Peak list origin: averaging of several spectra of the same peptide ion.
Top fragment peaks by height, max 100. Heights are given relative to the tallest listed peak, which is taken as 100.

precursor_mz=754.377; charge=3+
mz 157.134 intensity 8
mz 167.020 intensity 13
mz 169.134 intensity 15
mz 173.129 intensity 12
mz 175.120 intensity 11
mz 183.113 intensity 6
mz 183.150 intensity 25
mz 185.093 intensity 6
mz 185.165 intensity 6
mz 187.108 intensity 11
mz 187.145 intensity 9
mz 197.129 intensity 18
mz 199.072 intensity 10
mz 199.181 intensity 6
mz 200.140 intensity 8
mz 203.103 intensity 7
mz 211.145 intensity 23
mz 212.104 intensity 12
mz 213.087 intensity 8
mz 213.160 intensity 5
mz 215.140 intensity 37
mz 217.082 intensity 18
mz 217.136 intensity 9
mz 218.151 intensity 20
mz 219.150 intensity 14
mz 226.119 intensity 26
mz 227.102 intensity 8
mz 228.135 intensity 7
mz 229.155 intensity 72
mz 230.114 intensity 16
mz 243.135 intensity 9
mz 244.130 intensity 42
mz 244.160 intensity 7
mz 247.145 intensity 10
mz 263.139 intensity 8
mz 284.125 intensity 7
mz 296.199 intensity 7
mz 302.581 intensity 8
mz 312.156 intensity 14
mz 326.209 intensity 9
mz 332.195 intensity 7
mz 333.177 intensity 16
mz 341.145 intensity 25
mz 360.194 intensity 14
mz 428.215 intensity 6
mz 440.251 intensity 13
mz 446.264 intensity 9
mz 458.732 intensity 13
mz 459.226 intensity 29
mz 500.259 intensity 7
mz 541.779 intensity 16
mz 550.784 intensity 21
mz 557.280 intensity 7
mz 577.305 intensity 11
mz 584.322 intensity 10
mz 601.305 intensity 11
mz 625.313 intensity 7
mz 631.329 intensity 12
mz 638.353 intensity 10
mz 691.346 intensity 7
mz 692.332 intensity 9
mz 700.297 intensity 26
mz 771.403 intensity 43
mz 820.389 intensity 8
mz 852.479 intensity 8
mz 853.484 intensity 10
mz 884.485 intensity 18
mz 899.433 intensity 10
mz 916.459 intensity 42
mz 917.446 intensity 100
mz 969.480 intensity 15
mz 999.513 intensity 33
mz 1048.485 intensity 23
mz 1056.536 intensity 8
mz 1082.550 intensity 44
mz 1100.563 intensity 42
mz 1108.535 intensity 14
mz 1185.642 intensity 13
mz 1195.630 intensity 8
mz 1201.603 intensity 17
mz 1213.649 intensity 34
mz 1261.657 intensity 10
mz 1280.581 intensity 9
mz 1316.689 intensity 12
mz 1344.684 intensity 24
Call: ERLSLGDLDTLMPQDMIN[Deamidated]AK
Estimated probability: 99%
Molecular formula: C95H161N25O34S2 | Monoisotopic mass: 2260.1079 Da | Share of listed intensity explained: 43% | Bonds covered: 12 of 19 | Taxon: Escherichia coli
Ions assigned: 200.140: y2-H2O+ | 218.151: y2+ | 333.177: y3+ | 341.145: internal PQD | 446.264: y4+ | 459.226: y8++ | 500.259: b9++ | 541.779: b10-H2O++ | 550.784: b10++ | 577.305: y5+ | 692.332: y6+ | 700.297: internal PQDMIN[Deamidated] | 771.403: b7+ | 820.389: y7+ | 884.485: b8+ | 899.433: y8-H2O+ | 917.446: y8+ | 999.513: b9+ | 1048.485: y9+ | 1082.550: b10-H2O+ | 1100.563: b10+ | 1185.642: a11+ | 1195.630: b11-H2O+ | 1213.649: b11+ | 1316.689: a12+ | 1344.684: b12+

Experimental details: The sample analysed here came from Escherichia coli. Fragmentation was done with HCD.